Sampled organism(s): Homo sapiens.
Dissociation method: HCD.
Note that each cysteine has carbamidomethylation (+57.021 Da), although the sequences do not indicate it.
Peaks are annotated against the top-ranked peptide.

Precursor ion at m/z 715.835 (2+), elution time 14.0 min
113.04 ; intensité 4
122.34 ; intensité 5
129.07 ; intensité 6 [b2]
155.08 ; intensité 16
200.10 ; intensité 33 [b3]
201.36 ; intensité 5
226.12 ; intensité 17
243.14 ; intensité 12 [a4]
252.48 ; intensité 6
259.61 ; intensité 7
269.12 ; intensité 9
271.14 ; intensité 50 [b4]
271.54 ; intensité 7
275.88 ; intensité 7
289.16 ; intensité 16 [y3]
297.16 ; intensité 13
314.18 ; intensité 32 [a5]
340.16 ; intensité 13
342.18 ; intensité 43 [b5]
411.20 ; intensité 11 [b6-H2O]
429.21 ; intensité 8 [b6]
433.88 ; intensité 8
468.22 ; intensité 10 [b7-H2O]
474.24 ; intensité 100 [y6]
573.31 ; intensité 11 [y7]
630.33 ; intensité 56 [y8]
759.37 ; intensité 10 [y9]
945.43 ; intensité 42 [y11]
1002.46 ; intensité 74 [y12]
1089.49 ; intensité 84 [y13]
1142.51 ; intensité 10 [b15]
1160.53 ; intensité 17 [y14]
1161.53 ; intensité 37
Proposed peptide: GAAAASGGEEGVGGAGGR - confident
PTMs: none; Calculated mass: 1429.6546 Da; Intensity explained: 80%; Bonds covered: 11 of 17; Taxon: Homo sapiens; Neutral mass: 1429.655 Da